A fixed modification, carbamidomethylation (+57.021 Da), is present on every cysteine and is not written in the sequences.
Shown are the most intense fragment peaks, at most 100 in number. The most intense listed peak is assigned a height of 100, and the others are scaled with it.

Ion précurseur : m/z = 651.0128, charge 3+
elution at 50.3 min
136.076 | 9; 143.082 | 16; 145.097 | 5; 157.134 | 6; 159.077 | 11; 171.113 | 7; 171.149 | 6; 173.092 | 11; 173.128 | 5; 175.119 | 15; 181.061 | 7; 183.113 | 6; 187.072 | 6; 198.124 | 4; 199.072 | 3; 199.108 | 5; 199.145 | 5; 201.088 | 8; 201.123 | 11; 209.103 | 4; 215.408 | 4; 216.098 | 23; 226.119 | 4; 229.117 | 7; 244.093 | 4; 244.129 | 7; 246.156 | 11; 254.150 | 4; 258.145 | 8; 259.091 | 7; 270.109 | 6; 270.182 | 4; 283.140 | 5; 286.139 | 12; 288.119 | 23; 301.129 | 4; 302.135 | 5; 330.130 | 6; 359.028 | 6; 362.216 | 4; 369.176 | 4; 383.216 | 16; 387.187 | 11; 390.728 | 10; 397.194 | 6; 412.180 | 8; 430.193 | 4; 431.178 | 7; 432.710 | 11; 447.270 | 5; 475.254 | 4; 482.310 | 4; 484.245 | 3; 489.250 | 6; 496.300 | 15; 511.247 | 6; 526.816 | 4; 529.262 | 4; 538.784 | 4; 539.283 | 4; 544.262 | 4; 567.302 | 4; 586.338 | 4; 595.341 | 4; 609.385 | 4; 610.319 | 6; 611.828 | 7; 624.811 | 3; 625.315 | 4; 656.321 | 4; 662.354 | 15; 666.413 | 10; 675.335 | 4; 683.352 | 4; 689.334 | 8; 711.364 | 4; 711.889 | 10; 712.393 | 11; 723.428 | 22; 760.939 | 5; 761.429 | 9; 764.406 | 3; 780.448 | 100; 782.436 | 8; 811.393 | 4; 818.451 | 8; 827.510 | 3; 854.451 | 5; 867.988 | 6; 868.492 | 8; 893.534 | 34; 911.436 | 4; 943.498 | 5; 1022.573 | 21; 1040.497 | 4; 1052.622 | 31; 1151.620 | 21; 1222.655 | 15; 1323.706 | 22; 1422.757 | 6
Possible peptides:
  AATGEVVTAEELGGGLLHAR [99%]
Molecular formula: C83H139N25O29
Precursor error: -0.2 ppm
Bond coverage: 16 of 19
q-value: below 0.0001
Source protein: Methylcrotonyl-CoA carboxylase beta chain, mitochondrial (3-Methylcrotonyl-CoA carboxylase 2) (MCCase beta subunit) (3-methylcrotonyl-CoA:carbon dioxide ligase beta subunit) (accD, Q0RN97)
Residues whose order the peaks leave open: G4-E5
Assigned peaks: 175.119 is y1, 246.156 is y2, 383.216 is y3, 496.300 is y4, 609.385 is y5, 723.428 is y7, 362.216 is y7++, 780.448 is y8, 390.728 is y8++, 893.534 is y9, 447.270 is y9++, 1022.573 is y10, 1151.620 is y11, 1222.655 is y12, 611.828 is y12++, 1323.706 is y13, 662.354 is y13++, 1422.757 is y14, 711.889 is y14++, 761.429 is y15++, 854.451 is y17++, 143.082 is b2, 244.129 is b3, 430.193 is b5, 529.262 is b6, 567.302 is y11-H2O++, 226.119 is b3-H2O, 283.140 is b4-H2O, 412.180 is b5-H2O, 511.247 is b6-H2O, 610.319 is b7-H2O, 711.364 is b8-H2O, 1040.497 is b11-H2O, 145.097 is internal AT-CO, 159.077 is internal TG, 171.113 is internal LG, 171.149 is internal VV-CO, 173.092 is internal AT, 173.128 is internal VT-CO, 183.113 is internal VT-H2O, 187.072 is internal GE, 199.145 is internal VV, 201.088 is internal AE, 201.123 is internal VT, 209.103 is internal HA, 229.117 is internal EV, 259.091 is internal EE, 270.109 is internal TGE-H2O, 286.139 is internal GEV, 288.119 is internal TGE, 302.135 is internal TAE, 330.130 is internal AEE, 387.187 is internal TGEV, 431.178 is internal TAEE, 712.393 is y14++ M+1

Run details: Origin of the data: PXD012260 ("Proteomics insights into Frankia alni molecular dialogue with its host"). Sampled organism(s): Frankia alni ACN14a. Conditions of this sample: strain: ACN14a. The proteins were cleaved with trypsin. The peptides were measured on Q Exactive.